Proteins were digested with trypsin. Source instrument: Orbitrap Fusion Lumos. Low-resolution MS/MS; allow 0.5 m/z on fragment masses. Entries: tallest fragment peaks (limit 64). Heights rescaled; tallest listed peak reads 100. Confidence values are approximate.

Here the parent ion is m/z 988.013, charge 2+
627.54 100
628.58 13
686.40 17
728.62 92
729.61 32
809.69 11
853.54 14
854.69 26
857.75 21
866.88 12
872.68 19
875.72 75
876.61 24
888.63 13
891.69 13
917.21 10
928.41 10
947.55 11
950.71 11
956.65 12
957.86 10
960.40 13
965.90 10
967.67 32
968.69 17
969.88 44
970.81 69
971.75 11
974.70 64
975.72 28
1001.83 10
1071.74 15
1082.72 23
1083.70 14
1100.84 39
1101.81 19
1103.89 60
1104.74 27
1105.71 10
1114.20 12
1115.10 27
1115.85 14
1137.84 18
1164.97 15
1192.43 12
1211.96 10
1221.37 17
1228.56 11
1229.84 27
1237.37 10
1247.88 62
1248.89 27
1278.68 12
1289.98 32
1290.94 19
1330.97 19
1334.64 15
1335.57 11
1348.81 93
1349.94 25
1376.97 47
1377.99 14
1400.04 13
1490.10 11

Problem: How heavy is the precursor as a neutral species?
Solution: The value is 1974.011 Da, the product of (m/z − 1.00728) and 2.

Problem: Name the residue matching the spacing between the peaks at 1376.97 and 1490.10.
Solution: Peak-to-peak difference 113.13; matches leucine or isoleucine (L/I), residue mass 113.08.

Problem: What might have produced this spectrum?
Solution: DELQLSWEVFTPLLER [99%]

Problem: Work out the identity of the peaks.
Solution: y5 at 627.54 | y5 isotope at 628.58 | b6 at 686.40 | y6 at 728.62 | y6 isotope at 729.61 | y13^2 at 809.69 | b7-18 at 854.69 | b7 at 872.68 | y7 at 875.72 | y7 isotope at 876.61 | y8 at 974.70 | y8 isotope at 975.72 | b8 at 1001.83 | b9-18 at 1082.72 | b9 at 1100.84 | b9 isotope at 1101.81 | y9 at 1103.89 | y9 isotope at 1104.74 | b10-18 at 1229.84 | b10 at 1247.88 | b10 isotope at 1248.89 | y10 at 1289.98 | y10 isotope at 1290.94 | b11 at 1348.81 | b11 isotope at 1349.94 | y11 at 1376.97 | y11 isotope at 1377.99 | y12 at 1490.10

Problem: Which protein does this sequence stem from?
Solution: Glucose-6-phosphate 1-dehydrogenase (SELMODRAFT_150322, D8RVI7), residues 470 to 485 (not unique: other genes encoding it, 1).